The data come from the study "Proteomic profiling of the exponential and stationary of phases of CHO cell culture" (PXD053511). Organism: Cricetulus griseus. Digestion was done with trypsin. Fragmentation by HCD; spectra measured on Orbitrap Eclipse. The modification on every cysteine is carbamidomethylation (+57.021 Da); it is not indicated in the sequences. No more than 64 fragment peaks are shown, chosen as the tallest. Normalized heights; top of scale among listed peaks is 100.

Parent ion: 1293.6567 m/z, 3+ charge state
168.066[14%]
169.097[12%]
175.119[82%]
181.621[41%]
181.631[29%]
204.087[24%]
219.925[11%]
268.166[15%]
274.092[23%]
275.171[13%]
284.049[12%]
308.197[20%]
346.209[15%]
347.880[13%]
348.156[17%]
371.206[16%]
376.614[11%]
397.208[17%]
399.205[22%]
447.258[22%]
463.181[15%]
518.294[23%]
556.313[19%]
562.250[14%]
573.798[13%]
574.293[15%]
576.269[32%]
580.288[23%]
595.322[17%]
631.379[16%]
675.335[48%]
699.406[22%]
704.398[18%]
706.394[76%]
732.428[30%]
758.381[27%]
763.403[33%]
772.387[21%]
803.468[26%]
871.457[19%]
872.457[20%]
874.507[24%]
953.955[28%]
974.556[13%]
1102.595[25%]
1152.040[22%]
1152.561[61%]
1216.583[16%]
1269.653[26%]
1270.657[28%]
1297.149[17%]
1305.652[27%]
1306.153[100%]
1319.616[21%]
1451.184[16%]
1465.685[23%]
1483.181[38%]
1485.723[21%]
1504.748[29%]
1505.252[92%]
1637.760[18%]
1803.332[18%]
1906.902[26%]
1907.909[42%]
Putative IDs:
1) VDFAELPVPPGFPPIPGLEPSTGVEEDSMAATLATAQK, high
Mods: none
Theoretical neutral mass: 3877.9336 Da
Backbone bonds with an ion: 15 of 37
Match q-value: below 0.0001
Stretches of unproven order: V1-E5, P9-F12, P13-E19, P20-V24, E25-M29, Q37-K38
Ion assignments:
168.066[14%] (unassigned)
169.097[12%] (unassigned)
175.119[82%] (unassigned)
181.621[41%] (unassigned)
181.631[29%] (unassigned)
204.087[24%] (unassigned)
219.925[11%] (unassigned)
268.166[15%] (internal-IPG)
274.092[23%] (unassigned)
275.171[13%] (y2)
284.049[12%] (unassigned)
308.197[20%] (internal-PPI)
346.209[15%] (y3)
347.880[13%] (unassigned)
348.156[17%] (internal-FAE)
371.206[16%] (unassigned)
376.614[11%] (unassigned)
397.208[17%] (internal-PGLE)
399.205[22%] (internal-PPGF)
447.258[22%] (y4)
463.181[15%] (internal-DFAE)
518.294[23%] (y5)
556.313[19%] (unassigned)
562.250[14%] (b5)
573.798[13%] (unassigned)
574.293[15%] (unassigned)
576.269[32%] (unassigned)
580.288[23%] (unassigned)
595.322[17%] (internal-PVPPGF)
631.379[16%] (y6)
675.335[48%] (b6)
699.406[22%] (unassigned)
704.398[18%] (unassigned)
706.394[76%] (unassigned)
732.428[30%] (y7)
758.381[27%] (unassigned)
763.403[33%] (unassigned)
772.387[21%] (b7)
803.468[26%] (y8)
871.457[19%] (b8)
872.457[20%] (b8 isotope)
874.507[24%] (y9)
953.955[28%] (y19++)
974.556[13%] (unassigned)
1102.595[25%] (unassigned)
1152.040[22%] (unassigned)
1152.561[61%] (unassigned)
1216.583[16%] (unassigned)
1269.653[26%] (b12)
1270.657[28%] (b12 isotope)
1297.149[17%] (y26-NH3++)
1305.652[27%] (y26++)
1306.153[100%] (unassigned)
1319.616[21%] (y13-NH3)
1451.184[16%] (unassigned)
1465.685[23%] (y14)
1483.181[38%] (unassigned)
1485.723[21%] (unassigned)
1504.748[29%] (y30++)
1505.252[92%] (y30++ isotope)
1637.760[18%] (unassigned)
1803.332[18%] (unassigned)
1906.902[26%] (y19)
1907.909[42%] (y19 isotope)